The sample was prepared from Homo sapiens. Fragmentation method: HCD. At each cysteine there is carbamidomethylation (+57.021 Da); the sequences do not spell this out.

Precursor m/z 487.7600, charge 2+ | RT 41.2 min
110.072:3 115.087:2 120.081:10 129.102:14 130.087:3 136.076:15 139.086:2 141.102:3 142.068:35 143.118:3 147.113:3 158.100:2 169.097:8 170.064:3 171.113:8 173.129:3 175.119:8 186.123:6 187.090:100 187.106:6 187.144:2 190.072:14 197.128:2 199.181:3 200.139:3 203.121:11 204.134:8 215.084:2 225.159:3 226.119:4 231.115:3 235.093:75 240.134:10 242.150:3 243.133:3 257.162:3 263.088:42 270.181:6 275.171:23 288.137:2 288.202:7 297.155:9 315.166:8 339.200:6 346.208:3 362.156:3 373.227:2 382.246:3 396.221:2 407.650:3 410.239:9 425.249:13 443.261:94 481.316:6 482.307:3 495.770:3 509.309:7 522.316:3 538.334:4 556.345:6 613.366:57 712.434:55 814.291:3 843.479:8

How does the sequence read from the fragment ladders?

Precursor m/z 487.7600 at 2+ works out to 973.505 Da neutral mass.

From the C-terminus, the y series, with water plus one proton (19.018) as its origin:
y1 147.113: +128.095 = K
y2 204.134: +57.021 = G
y3 275.171: +71.037 = A
y4 346.208: +71.037 = A
y5 443.261: +97.053 = P
y6 556.345: +113.084 = L/I
y7 613.366: +57.021 = G
y8 712.434: +99.068 = V
y9 843.479: +131.045 = M
Final y -> MH+: 131.03 = M

b ladder from the N-terminus, baseline proton = 1.007:
b2 263.088: +262.081 = possibly D + F, or D + M(+15.99), or M + M
b3 362.156: +99.068 = V

Match = MMVGLPAAGK, mass (calc.) = 973.509 Da. Caveat: nothing in these steps tells L from I.

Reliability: 0.99
Matched peaks:
443.261 y5
235.093 a2
613.366 y7
712.434 y8
263.088 b2
275.171 y3
129.102 y1-H2O
203.121 MV-CO internal
240.134 PAA internal
297.155 PAAG internal
843.479 y9
169.097 PA internal
204.134 y2
171.113 GL internal
270.181 VGL internal
187.106 y2-NH3
556.345 y6
339.200 GLPA internal
186.123 y2-H2O
147.113 y1
130.087 y1-NH3
141.102 PA-CO internal
362.156 b3
143.118 GL-CO internal
231.115 MV internal
257.162 y3-H2O
346.208 y4
288.137 MVG internal